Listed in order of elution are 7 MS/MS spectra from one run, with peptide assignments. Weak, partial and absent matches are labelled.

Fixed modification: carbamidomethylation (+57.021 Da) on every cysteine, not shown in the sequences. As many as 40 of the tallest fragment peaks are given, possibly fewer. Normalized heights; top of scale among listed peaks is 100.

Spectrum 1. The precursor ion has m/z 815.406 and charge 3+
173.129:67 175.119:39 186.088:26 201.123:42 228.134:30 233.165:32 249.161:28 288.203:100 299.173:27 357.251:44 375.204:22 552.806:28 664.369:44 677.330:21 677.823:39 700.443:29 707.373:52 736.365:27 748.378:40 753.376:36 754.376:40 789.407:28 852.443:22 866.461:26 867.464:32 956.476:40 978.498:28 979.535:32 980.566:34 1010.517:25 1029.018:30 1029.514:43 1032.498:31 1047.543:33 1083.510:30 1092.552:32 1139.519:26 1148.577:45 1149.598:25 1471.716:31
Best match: QGISPEMYFQITGTTQEDLRK picked at isotope +2, 0.80
Annotation: 186.09 [b2]; 299.17 [b3]; 1029.02 [y17++]; 1029.51 [y17++ 13C]; 1047.54 [y9]; 1148.58 [y10]

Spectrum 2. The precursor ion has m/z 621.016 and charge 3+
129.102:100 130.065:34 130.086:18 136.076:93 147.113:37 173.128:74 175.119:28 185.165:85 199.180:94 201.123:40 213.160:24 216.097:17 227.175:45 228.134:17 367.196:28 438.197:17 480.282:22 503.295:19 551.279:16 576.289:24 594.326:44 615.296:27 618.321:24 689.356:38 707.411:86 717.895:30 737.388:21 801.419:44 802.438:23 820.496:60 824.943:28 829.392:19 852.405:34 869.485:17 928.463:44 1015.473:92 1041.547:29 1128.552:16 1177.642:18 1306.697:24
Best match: VIDVKEDEIILNIGYK, 0.99
Elemental formula: C85H141N19O27; Matched intensity: 60%; Backbone bonds with an ion: 11 of 15; Order not fixed by the main ion series: V1-I2, D3-V4, D7-E8, G14-Y15
Annotation: 129.10 [y1-H2O]; 130.09 [y1-NH3]; 136.08 [imm Y]; 147.11 [y1]; 185.17 [a2]; 199.18 [internal-II-CO]; 213.16 [b2]; 227.18 [internal-II]; 228.13 [internal-LN]; 367.20 [y3]; 480.28 [y4]; 594.33 [y5]; 707.41 [y6]; 717.90 [y12++]; 820.50 [y7]; 824.94 [y14++]; 928.46 [b8]; 1041.55 [b9]; 1177.64 [y10]; 1306.70 [y11]

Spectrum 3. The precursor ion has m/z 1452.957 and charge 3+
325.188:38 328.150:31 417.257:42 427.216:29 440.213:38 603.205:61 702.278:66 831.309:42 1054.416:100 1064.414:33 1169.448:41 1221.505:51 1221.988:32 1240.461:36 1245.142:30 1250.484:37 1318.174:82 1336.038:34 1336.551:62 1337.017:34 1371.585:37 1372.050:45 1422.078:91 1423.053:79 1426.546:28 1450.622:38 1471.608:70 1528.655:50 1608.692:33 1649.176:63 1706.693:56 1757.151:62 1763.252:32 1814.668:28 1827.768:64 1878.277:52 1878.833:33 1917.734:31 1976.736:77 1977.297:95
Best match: CDPTEVELDNQIVTATQSNICDEDSATETCYTYDRNK picked at isotope +1, 0.90
Elemental formula: C176H275N49O74S3; Matched intensity: 43%; Backbone bonds with an ion: 12 of 36; Order not fixed by the main ion series: C1-E5, L8-I12, T16-Q17, S18-I20, C21-D24, S25-A26, T27-D34, R35-K37
Annotation: 328.15 [internal-PTE]; 417.26 [y3]; 427.22 [internal-PTEV]; 603.21 [b5]; 702.28 [b6]; 831.31 [b7]; 1064.41 [y17++]; 1169.45 [y19-NH3++]; 1221.51 [y20++]; 1336.04 [y22++]; 1371.59 [y23++]; 1422.08 [y24++]; 1450.62 [y11]; 1471.61 [y25++]; 1608.69 [y13]; 1706.69 [y14-NH3]; 1763.25 [y30++]; 1827.77 [y31++]

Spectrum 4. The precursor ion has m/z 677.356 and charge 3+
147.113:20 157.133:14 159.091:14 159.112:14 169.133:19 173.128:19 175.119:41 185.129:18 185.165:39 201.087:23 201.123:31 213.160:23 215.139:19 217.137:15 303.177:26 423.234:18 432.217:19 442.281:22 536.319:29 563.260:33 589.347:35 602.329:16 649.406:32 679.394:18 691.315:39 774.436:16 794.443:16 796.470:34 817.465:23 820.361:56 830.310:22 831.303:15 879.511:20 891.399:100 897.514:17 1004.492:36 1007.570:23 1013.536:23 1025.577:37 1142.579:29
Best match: SVVHILFTQIAEQMEQR picked at isotope +1, 0.99
Elemental formula: C89H145N25O27S; Matched intensity: 59%; Backbone bonds with an ion: 13 of 16; Order not fixed by the main ion series: S1-H4
Annotation: 157.13 [internal-IA-CO]; 159.11 [a2]; 175.12 [y1]; 185.13 [internal-IA]; 201.09 [internal-AE]; 303.18 [y2]; 423.23 [b4]; 432.22 [y3]; 536.32 [b5]; 563.26 [y4]; 649.41 [b6]; 691.32 [y5]; 796.47 [b7]; 820.36 [y6]; 879.51 [b8-H2O]; 891.40 [y7]; 897.51 [b8]; 1004.49 [y8]; 1007.57 [b9-H2O]; 1025.58 [b9]

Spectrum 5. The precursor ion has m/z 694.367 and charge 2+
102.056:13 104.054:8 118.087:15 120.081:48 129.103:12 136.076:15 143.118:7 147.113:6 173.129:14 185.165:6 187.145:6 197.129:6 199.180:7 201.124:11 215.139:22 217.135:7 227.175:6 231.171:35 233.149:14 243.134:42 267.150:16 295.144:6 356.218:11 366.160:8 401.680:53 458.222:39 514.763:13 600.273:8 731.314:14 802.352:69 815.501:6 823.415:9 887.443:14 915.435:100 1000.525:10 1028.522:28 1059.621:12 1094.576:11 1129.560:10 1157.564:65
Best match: RGDAAP(ox)M(ox)AIIELV, 0.70
Annotation: 102.06 [imm E]; 104.05 [imm M]; 118.09 [y1]; 199.18 [internal-II-CO]; 215.14 [internal-IE-CO]; 227.18 [internal-II]; 231.17 [y2]; 243.13 [internal-IE]; 356.22 [internal-IIE]; 366.16 [b7++]; 401.68 [b8++]; 458.22 [b9++]; 514.76 [b10++]; 731.31 [b7]; 802.35 [b8]; 887.44 [a9]; 915.44 [b9]; 1000.53 [a10]; 1028.52 [b10]; 1157.56 [b11]

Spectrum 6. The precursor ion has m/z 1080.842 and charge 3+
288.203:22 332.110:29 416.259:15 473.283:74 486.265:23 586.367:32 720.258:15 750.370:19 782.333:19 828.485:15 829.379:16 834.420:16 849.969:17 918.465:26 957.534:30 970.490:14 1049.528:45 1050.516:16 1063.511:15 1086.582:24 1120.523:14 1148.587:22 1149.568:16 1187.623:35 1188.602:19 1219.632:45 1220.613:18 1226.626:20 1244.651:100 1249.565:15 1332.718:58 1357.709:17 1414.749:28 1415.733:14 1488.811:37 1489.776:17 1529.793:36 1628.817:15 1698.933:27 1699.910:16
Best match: CDSASAQFQSEETGLVDGIGTEEEILGQIR picked at isotope +1, 0.90
Elemental formula: C134H215N37O54S; Matched intensity: 45%; Backbone bonds with an ion: 14 of 29; Order not fixed by the main ion series: C1-Q7, F8-L15, E24-I25, I29-R30
Annotation: 288.20 [y2]; 416.26 [y3]; 473.28 [y4]; 586.37 [y5]; 720.26 [b7]; 828.49 [y7]; 957.53 [y8]; 1086.58 [y9]; 1187.62 [y10]; 1226.63 [y11-H2O]; 1244.65 [y11]; 1357.71 [y12]; 1414.75 [y13]; 1529.79 [y14]; 1628.82 [y15]

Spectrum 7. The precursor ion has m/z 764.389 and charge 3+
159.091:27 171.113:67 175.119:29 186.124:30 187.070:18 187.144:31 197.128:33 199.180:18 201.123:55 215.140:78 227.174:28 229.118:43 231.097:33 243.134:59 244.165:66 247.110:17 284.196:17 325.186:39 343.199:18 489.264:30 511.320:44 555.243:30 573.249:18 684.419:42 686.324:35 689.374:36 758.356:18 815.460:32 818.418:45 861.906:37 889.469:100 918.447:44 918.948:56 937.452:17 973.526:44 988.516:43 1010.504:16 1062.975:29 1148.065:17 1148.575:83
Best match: EGTDVAIIATGLCVAESLAAAEK picked at isotope +2, 0.90
Elemental formula: C97H165N25O36S; Matched intensity: 31%; Backbone bonds with an ion: 9 of 22; Order not fixed by the main ion series: E1-G2, T3-A6, I8-L12, S17-L18, A19-K23
Annotation: 187.07 [b2]; 284.20 [internal-VAI]; 489.26 [y5]; 555.24 [b6-H2O]; 573.25 [b6]; 686.32 [b7]; 689.37 [y7]; 818.42 [y8]; 889.47 [y9]; 988.52 [y10]; 1010.50 [b11-H2O]; 1148.58 [y11]

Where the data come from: Digestion protease: trypsin.